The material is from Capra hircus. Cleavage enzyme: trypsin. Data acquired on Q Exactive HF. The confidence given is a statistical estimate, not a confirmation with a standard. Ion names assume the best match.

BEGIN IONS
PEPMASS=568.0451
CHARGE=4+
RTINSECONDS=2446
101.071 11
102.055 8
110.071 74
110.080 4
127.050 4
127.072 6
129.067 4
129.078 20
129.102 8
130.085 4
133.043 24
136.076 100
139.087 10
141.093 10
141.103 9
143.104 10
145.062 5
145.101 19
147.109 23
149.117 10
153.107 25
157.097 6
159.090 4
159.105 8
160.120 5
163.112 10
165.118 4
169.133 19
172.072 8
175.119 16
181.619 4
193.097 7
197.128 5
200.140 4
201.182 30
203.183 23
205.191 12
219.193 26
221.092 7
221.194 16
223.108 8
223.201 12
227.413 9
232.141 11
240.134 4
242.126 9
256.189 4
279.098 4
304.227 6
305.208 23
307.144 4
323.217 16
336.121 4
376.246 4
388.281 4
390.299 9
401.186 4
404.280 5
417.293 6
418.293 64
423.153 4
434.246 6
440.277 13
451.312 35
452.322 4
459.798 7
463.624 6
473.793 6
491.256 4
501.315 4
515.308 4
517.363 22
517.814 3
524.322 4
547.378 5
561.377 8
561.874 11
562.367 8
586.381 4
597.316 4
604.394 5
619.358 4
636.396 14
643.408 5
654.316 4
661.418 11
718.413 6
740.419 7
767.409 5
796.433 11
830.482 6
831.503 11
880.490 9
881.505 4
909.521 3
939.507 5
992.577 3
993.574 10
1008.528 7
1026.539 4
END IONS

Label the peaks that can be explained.
451.312: y1 +K(+304.21) | 636.396: y3 +GQ | 796.433: y4 +C(+57.02) | 909.521: y5 +I | 418.293: b1 +(+304.21)-L | 517.363: b2 +V | 604.394: b3 +S | 661.418: b4 +G | 939.507: b6 +YD | 1026.539: b7 +S | 586.381: b3-H2O | 643.408: b4-H2O | 1008.528: b7-H2O | 390.299: a1 | 336.121: int GYD | 423.153: int SGYD | 101.071: imm(Q) | 133.043: imm(C(cam)) | 136.076: imm(Y)

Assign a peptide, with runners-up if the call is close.
(+304.21)-LVSGYDSYGNIC(+57.02)GQK(+304.21) 99%

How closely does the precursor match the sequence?
theoretical_mz=568.0490; error=-6.9 ppm.

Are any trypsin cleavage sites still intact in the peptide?
Zero.

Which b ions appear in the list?
b1, b2, b3, b4, b6 and b7.

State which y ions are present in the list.
y1, y3, y4 and y5.